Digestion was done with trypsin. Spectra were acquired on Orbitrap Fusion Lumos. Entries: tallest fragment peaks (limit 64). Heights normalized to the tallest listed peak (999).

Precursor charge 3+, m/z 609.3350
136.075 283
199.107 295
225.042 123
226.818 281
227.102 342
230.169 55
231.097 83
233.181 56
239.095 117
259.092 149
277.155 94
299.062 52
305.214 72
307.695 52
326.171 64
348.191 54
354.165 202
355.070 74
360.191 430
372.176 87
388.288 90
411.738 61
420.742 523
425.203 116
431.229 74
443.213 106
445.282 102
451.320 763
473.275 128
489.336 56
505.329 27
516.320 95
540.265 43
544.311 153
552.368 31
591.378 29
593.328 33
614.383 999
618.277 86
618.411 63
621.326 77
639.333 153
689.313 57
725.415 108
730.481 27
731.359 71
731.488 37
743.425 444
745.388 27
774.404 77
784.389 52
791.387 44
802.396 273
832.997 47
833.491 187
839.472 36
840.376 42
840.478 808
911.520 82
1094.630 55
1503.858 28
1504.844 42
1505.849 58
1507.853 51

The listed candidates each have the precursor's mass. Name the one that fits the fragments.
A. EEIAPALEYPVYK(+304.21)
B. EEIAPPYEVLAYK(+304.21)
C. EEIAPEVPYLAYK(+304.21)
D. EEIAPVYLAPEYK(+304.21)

Answer: D
b and y ions matched: 7 for A, 7 for B, 7 for C and 13 for D.

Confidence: very strong
What each peak is: 136.08 imm(Y), 199.11 internal-PE-CO, 227.10 internal-PE, 231.10 a2, 259.09 b2, 277.16 internal-YL, 305.21 cleaved tag, 307.70 y2++, 348.19 internal-YLA, 354.17 b3-H2O, 360.19 internal-PVY, 372.18 b3, 411.74 y4-H2O++, 420.74 y4++, 425.20 b4-H2O, 431.23 internal-APVY, 443.21 b4, 451.32 y1, 473.28 internal-PVYL, 540.27 b5, 544.31 internal-PVYLA, 614.38 y2, 621.33 b6-H2O, 639.33 b6, 725.42 y3-H2O, 743.43 y3, 774.40 a7, 784.39 b7-H2O, 802.40 b7, 840.48 y4, 911.52 y5